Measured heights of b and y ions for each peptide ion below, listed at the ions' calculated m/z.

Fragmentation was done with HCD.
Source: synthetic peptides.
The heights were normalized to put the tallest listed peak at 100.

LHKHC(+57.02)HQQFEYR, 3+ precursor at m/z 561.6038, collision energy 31
mz 175.119, intensity 7, id y1;
mz 251.150, intensity 75, id b2;
mz 338.182, intensity 43, id y2;
mz 379.245, intensity 5, id b3;
mz 407.200, intensity 7, id b6^2;
mz 467.225, intensity 7, id y3;
mz 471.230, intensity 14, id b7^2;
mz 504.238, intensity 6, id y7^2;
mz 535.259, intensity 8, id b8^2;
mz 584.254, intensity 16, id y8^2;
mz 614.293, intensity 14, id y4;
mz 652.783, intensity 58, id y9^2;
mz 673.315, intensity 18, id b10^2;
mz 716.831, intensity 100, id y10^2;
mz 742.352, intensity 26, id y5;
mz 785.360, intensity 12, id y11^2;
mz 813.394, intensity 5, id b6;
mz 870.410, intensity 17, id y6;
mz 1007.469, intensity 17, id y7;
mz 1167.500, intensity 9, id y8

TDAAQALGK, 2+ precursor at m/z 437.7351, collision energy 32
mz 147.113, intensity 47, id y1;
mz 204.134, intensity 26, id y2;
mz 217.082, intensity 100, id b2;
mz 288.119, intensity 21, id b3;
mz 317.218, intensity 32, id y3;
mz 388.255, intensity 25, id y4;
mz 516.314, intensity 27, id y5;
mz 587.351, intensity 46, id y6;
mz 658.388, intensity 73, id y7;
mz 773.415, intensity 37, id y8

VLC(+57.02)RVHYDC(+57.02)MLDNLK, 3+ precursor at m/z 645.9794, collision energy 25
mz 147.113, intensity 94, id y1;
mz 213.160, intensity 26, id b2;
mz 260.197, intensity 59, id y2;
mz 374.240, intensity 32, id y3;
mz 383.213, intensity 57, id b6^2;
mz 464.745, intensity 38, id b7^2;
mz 489.267, intensity 16, id y4;
mz 522.258, intensity 79, id b8^2;
mz 586.260, intensity 24, id y9^2;
mz 602.273, intensity 39, id b9^2;
mz 602.351, intensity 27, id y5;
mz 628.360, intensity 14, id b5;
mz 654.789, intensity 16, id y10^2;
mz 667.794, intensity 18, id b10^2;
mz 724.336, intensity 24, id b11^2;
mz 733.391, intensity 24, id y6;
mz 765.419, intensity 50, id b6;
mz 781.849, intensity 66, id b12^2;
mz 838.871, intensity 77, id b13^2;
mz 862.389, intensity 100, id y13^2;
mz 893.422, intensity 52, id y7;
mz 895.413, intensity 28, id b14^2;
mz 918.931, intensity 54, id y14^2;
mz 1008.449, intensity 34, id y8;
mz 1171.512, intensity 36, id y9

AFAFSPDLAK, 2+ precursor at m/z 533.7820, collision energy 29
mz 147.113, intensity 3, id y1;
mz 218.150, intensity 3, id y2;
mz 219.113, intensity 80, id b2;
mz 290.150, intensity 21, id b3;
mz 331.234, intensity 7, id y3;
mz 389.211, intensity 2, id y7^2;
mz 446.261, intensity 2, id y4;
mz 498.263, intensity 2, id y9^2;
mz 543.314, intensity 30, id y5;
mz 630.346, intensity 43, id y6;
mz 777.414, intensity 57, id y7;
mz 848.451, intensity 100, id y8;
mz 995.520, intensity 1, id y9

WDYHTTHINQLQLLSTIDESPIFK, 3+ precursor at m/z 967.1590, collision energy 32
mz 147.113, intensity 14, id y1;
mz 294.181, intensity 32, id y2;
mz 302.114, intensity 12, id b2;
mz 504.318, intensity 81, id y4;
mz 584.762, intensity 22, id b9^2;
mz 591.350, intensity 34, id y5;
mz 648.791, intensity 64, id b10^2;
mz 705.333, intensity 63, id b11^2;
mz 720.393, intensity 12, id y6;
mz 769.363, intensity 100, id b12^2;
mz 825.905, intensity 29, id b13^2;
mz 835.420, intensity 29, id y7;
mz 925.963, intensity 12, id b15^2;
mz 941.390, intensity 20, id b7;
mz 948.504, intensity 23, id y8;
mz 1049.551, intensity 25, id y9;
mz 1054.474, intensity 22, id b8;
mz 1136.583, intensity 73, id y10;
mz 1168.517, intensity 16, id b9;
mz 1249.667, intensity 32, id y11;
mz 1296.576, intensity 13, id b10;
mz 1362.751, intensity 20, id y12;
mz 1409.660, intensity 13, id b11

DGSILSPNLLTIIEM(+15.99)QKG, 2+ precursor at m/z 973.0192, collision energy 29
mz 204.134, intensity 7, id y2;
mz 260.088, intensity 59, id b3;
mz 332.193, intensity 3, id y3;
mz 373.172, intensity 70, id b4;
mz 479.228, intensity 21, id y4;
mz 486.256, intensity 33, id b5;
mz 573.288, intensity 28, id b6;
mz 608.271, intensity 36, id y5;
mz 686.879, intensity 37, id y12^2;
mz 721.355, intensity 48, id y6;
mz 730.395, intensity 16, id y13^2;
mz 834.439, intensity 25, id y7;
mz 843.479, intensity 3, id y15^2;
mz 935.487, intensity 55, id y8;
mz 935.503, intensity 55, id b17^2;
mz 1010.552, intensity 5, id b10;
mz 1048.571, intensity 33, id y9;
mz 1161.655, intensity 11, id y10;
mz 1224.683, intensity 3, id b12;
mz 1275.698, intensity 6, id y11;
mz 1372.750, intensity 100, id y12;
mz 1459.782, intensity 40, id y13;
mz 1572.867, intensity 8, id y14

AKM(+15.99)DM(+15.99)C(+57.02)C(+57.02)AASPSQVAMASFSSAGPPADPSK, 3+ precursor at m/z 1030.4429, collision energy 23
mz 331.198, intensity 58, id y3;
mz 446.225, intensity 20, id y4;
mz 614.314, intensity 13, id y6;
mz 711.367, intensity 98, id y7;
mz 735.778, intensity 9, id b13^2;
mz 768.389, intensity 100, id y8;
mz 785.312, intensity 30, id b14^2;
mz 820.830, intensity 29, id b15^2;
mz 839.426, intensity 29, id y9;
mz 886.351, intensity 13, id b16^2;
mz 921.869, intensity 18, id b17^2;
mz 926.458, intensity 38, id y10;
mz 1013.490, intensity 85, id y11;
mz 1071.373, intensity 30, id b9;
mz 1158.405, intensity 27, id b10;
mz 1160.558, intensity 23, id y12;
mz 1247.590, intensity 55, id y13;
mz 1318.627, intensity 20, id y14;
mz 1520.705, intensity 12, id y16

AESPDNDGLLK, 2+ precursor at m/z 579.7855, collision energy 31
mz 147.113, intensity 14, id y1;
mz 201.087, intensity 69, id b2;
mz 260.197, intensity 9, id y2;
mz 288.119, intensity 16, id b3;
mz 373.281, intensity 1, id y3;
mz 430.302, intensity 16, id y4;
mz 436.230, intensity 100, id y8^2;
mz 479.746, intensity 42, id y9^2;
mz 545.329, intensity 6, id y5;
mz 659.372, intensity 23, id y6;
mz 774.399, intensity 34, id y7;
mz 871.452, intensity 75, id y8;
mz 958.484, intensity 59, id y9;
mz 1087.527, intensity 1, id y10

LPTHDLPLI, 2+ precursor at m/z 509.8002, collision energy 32
mz 132.102, intensity 35, id y1;
mz 211.144, intensity 15, id b2;
mz 245.186, intensity 12, id y2;
mz 282.642, intensity 5, id b5^2;
mz 339.184, intensity 12, id b6^2;
mz 342.239, intensity 22, id y3;
mz 387.711, intensity 27, id b7^2;
mz 444.253, intensity 3, id b8^2;
mz 449.251, intensity 3, id b4;
mz 564.278, intensity 60, id b5;
mz 677.362, intensity 100, id b6;
mz 774.414, intensity 18, id b7;
mz 887.499, intensity 34, id b8;
mz 905.509, intensity 3, id y8

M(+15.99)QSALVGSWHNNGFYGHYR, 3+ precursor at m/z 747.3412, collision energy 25
mz 175.119, intensity 10, id y1;
mz 276.101, intensity 63, id b2;
mz 363.133, intensity 16, id b3;
mz 434.170, intensity 19, id b4;
mz 450.212, intensity 3, id y7^2;
mz 475.241, intensity 3, id y3;
mz 532.263, intensity 11, id y4;
mz 547.254, intensity 13, id b5;
mz 557.261, intensity 3, id b10^2;
mz 564.255, intensity 4, id y9^2;
mz 632.784, intensity 7, id y10^2;
mz 646.323, intensity 7, id b6;
mz 695.326, intensity 11, id y5;
mz 725.824, intensity 8, id y11^2;
mz 769.340, intensity 8, id y12^2;
mz 797.850, intensity 82, id y13^2;
mz 842.394, intensity 3, id y6;
mz 847.385, intensity 57, id y14^2;
mz 899.416, intensity 12, id y7;
mz 903.927, intensity 41, id y15^2;
mz 939.445, intensity 45, id y16^2;
mz 982.961, intensity 100, id y17^2;
mz 1013.459, intensity 11, id y8;
mz 1046.990, intensity 8, id y18^2;
mz 1127.502, intensity 20, id y9;
mz 1264.561, intensity 5, id y10

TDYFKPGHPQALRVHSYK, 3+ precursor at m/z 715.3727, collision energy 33
mz 147.113, intensity 39, id y1;
mz 217.082, intensity 26, id b2;
mz 310.176, intensity 12, id y2;
mz 380.145, intensity 43, id b3;
mz 397.208, intensity 9, id y3;
mz 599.838, intensity 35, id y10^2;
mz 668.368, intensity 8, id y11^2;
mz 745.405, intensity 100, id y13^2;
mz 809.452, intensity 29, id y14^2;
mz 874.455, intensity 13, id b15^2;
mz 882.986, intensity 25, id y15^2;
mz 946.442, intensity 16, id b8;
mz 964.518, intensity 17, id y16^2;
mz 973.558, intensity 17, id y8;
mz 1101.616, intensity 9, id y9;
mz 1198.669, intensity 59, id y10

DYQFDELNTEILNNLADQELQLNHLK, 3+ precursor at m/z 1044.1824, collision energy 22
mz 279.098, intensity 43, id b2;
mz 407.156, intensity 83, id b3;
mz 554.225, intensity 32, id b4;
mz 619.330, intensity 9, id y10^2;
mz 654.849, intensity 12, id y11^2;
mz 669.251, intensity 16, id b5;
mz 798.294, intensity 20, id b6;
mz 825.434, intensity 29, id y14^2;
mz 881.976, intensity 34, id y15^2;
mz 911.378, intensity 25, id b7;
mz 1053.563, intensity 25, id y18^2;
mz 1110.585, intensity 74, id y19^2;
mz 1167.127, intensity 52, id y20^2;
mz 1231.648, intensity 32, id y21^2;
mz 1289.161, intensity 78, id y22^2;
mz 1362.696, intensity 100, id y23^2;
mz 1426.725, intensity 14, id y24^2